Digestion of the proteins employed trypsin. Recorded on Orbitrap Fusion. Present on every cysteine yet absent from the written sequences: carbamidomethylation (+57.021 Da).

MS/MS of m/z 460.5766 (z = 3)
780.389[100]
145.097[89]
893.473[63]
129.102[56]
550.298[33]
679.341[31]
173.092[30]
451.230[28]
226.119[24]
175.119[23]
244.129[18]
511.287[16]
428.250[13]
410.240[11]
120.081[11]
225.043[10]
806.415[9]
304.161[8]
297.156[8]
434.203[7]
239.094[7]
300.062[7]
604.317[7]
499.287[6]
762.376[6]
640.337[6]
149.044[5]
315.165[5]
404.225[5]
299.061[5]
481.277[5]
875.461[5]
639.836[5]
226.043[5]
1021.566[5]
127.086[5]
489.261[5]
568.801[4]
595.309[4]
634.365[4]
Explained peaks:
175.12: y(1) +R
304.16: y(2) +E
451.23: y(3) +F
226.12: y(3)²⁺
550.30: y(4) +V
679.34: y(5) +E
780.39: y(6) +T
893.47: y(7) +L
1021.57: y(8) +K
511.29: y(8)²⁺
568.80: y(9)²⁺ +D
604.32: y(10)²⁺ +A
639.84: y(11)²⁺ +A
173.09: b(2) +TA
244.13: b(3) +A
434.20: y(3)-NH3
762.38: y(6)-H2O
875.46: y(7)-H2O
595.31: y(10)-H2O²⁺
145.10: a(2)
315.17: ADK internal
428.25: ADKL internal
120.08: imm. F
640.34: y(11)²⁺+i
Peptide: TAADKLTEVFER
How sure: firm, 99%
Competing matches: none found
Elemental formula: C60H98N16O21; Theoretical neutral mass: 1378.7092 Da; Cleavages seen: 11 of 11; Observed mass: 1378.708 Da